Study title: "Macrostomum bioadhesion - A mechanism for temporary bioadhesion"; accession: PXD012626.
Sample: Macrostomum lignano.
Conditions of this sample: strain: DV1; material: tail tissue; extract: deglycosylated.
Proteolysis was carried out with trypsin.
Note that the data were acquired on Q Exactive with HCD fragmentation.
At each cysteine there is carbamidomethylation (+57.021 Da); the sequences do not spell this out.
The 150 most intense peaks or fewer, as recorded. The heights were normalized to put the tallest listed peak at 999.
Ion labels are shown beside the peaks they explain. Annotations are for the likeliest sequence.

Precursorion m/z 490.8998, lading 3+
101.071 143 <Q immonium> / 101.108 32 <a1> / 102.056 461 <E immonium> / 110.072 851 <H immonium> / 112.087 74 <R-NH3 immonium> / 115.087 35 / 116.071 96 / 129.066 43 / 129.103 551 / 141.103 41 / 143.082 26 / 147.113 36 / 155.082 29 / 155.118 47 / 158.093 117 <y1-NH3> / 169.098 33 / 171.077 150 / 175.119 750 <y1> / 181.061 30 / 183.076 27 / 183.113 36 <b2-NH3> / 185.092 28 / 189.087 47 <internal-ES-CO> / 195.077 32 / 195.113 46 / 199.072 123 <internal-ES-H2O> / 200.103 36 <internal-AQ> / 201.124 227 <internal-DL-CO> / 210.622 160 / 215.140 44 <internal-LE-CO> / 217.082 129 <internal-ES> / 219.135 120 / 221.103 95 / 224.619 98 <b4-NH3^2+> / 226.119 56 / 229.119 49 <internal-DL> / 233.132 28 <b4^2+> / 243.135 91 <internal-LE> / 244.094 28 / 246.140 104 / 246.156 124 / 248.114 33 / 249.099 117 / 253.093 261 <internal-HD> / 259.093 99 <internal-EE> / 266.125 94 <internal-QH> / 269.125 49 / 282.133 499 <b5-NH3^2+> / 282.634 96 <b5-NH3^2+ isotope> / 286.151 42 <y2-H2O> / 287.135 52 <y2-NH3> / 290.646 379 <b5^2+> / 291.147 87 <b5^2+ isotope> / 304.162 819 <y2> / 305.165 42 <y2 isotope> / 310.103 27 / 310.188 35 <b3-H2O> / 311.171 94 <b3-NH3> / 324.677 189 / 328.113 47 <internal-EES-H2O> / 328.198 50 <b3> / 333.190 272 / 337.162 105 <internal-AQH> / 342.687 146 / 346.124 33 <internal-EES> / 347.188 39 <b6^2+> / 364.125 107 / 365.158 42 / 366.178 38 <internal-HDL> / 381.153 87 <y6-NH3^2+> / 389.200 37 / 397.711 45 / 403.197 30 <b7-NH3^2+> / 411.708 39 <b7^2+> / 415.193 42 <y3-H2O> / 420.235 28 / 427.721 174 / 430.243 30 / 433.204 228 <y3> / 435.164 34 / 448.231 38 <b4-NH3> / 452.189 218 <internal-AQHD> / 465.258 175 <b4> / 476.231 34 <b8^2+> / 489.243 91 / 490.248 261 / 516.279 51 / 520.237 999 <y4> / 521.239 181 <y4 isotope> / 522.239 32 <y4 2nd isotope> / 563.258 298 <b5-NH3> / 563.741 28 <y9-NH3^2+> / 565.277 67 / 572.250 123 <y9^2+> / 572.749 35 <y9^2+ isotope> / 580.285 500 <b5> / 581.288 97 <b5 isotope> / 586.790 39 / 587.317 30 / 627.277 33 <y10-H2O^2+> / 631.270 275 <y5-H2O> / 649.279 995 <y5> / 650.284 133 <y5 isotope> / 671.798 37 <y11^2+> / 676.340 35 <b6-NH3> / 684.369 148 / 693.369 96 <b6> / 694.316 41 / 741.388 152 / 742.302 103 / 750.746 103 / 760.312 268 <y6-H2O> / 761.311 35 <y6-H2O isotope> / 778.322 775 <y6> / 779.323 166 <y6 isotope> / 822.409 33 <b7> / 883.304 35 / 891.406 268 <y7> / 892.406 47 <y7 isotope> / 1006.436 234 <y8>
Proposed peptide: KAQHDLEESEER - confident
Modified residues: none | Theoretical neutral mass: 1469.6746 Da | Precursor error: +2.0 ppm | Order not shown by the fragments: A2-Q3